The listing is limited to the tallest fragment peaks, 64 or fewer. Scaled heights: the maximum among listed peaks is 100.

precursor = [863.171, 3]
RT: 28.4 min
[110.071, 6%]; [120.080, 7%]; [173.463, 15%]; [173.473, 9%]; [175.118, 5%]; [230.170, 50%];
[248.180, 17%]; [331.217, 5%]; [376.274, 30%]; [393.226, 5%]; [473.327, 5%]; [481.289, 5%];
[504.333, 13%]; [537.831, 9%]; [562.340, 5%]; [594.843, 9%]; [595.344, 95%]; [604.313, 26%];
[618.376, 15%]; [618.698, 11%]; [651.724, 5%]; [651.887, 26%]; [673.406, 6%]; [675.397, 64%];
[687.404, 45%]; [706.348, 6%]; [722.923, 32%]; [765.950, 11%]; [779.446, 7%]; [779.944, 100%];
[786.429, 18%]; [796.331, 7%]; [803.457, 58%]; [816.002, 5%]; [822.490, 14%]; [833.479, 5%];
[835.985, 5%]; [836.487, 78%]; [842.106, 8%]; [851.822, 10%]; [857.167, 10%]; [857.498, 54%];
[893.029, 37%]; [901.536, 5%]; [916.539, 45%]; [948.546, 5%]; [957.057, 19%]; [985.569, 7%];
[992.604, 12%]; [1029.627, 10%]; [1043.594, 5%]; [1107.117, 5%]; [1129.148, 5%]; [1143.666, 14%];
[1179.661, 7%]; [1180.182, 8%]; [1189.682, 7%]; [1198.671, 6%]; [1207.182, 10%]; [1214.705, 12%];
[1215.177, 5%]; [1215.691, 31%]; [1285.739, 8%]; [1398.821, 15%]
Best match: (tmt)-TASDK(tmt)LDLAANLLQGNQK(tmt)
Probability correct: 0.99
Mods: a TMT 6/10/11-plex tag on the N-terminus, a TMT 6/10/11-plex tag on K5 and a TMT 6/10/11-plex tag on K18
Chemical formula: C104[13C]12H198N27[15N]3O35
Bonds covered: 15 of 17
Protein: Probable vacuolar protein sorting-associated protein 16 homolog (CTHT_0026760, G0S6M7)
Measured neutral mass: 2586.491 Da
Labelled peaks: 376.274: y1 +K(tmt) | 504.333: y2 +Q | 618.376: y3 +N | 675.397: y4 +G | 803.457: y5 +Q | 916.539: y6 +L | 1029.627: y7 +L | 1143.666: y8 +N | 1214.705: y9 +A | 1285.739: y10 +A | 1398.821: y11 +L | 992.604: y14 2+ +K(tmt)LD | 1129.148: y17 2+ +ASD | 331.217: b1 +(tmt)-T | 604.313: b4 +ASD | 481.289: b5 2+ +K(tmt) | 537.831: b6 2+ +L | 1189.682: b7 +D | 595.344: b7 2+ | 651.887: b8 2+ +L | 687.404: b9 2+ +A | 722.923: b10 2+ +A | 779.944: b11 2+ +N | 836.487: b12 2+ +L | 893.029: b13 2+ +L | 957.057: b14 2+ +Q | 985.569: b15 2+ +G | 786.429: y5-NH3 | 948.546: b14-NH3 2+ | 857.167: parent-H2O 3+ | 857.498: parent-NH3 3+ | 673.406: internal SDK(tmt)L | 230.170: tag ion

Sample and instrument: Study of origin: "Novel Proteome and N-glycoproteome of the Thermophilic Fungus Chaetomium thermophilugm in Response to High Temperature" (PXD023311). Sample source (organism): Thermochaetoides thermophila. Sample conditions: strain: CGMCC 3.17990; material: mycelium; medium: CCM medium; time: 3 days growth; temperature: 30, 50 and 55 °C mixed in one TMT set; fraction: 2. Digestion was done with trypsin. The measurements used Q Exactive Plus as the mass spectrometer and HCD for fragmentation.